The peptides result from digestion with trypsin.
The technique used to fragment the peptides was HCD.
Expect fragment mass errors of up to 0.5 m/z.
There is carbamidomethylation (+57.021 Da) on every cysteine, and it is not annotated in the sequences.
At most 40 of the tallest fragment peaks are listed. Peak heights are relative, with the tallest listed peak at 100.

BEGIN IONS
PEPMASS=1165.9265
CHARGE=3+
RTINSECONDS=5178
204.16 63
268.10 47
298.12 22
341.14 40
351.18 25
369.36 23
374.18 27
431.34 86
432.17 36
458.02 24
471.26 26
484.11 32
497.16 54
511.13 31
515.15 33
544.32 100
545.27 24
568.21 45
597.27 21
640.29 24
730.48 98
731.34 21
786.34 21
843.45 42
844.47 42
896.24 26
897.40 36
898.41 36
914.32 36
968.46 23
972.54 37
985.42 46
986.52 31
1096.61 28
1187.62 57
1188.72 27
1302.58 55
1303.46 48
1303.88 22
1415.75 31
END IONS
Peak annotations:
  204.16 y2
  374.18 y4
  431.34 y5
  458.02 y9^2 or b9^2
  497.16 b5-H2O
  515.15 b5
  544.32 y6
  545.27 y6 isotope
  597.27 b6-NH3
  730.48 y7
  731.34 y7 isotope
  843.45 y8
  896.24 b9-H2O
  897.40 b9-NH3 or y9-NH3
  914.32 b9 or y9
  968.46 b10-NH3 or b21-H2O^2
  985.42 b10
  986.52 b10 isotope
  1187.62 y12
  1188.72 y12 isotope
  1302.58 y13
  1303.46 y13 isotope
  1415.75 y14
Potential peptides:
#1 EGSLQVGNEAPVTGSSPLGATQLDTDGALWLGGLGK | 0.90
Calculated mass: 3494.7529 Da
Error: +1.4 ppm
Explained intensity: 65%
Neutral mass: 3494.758 Da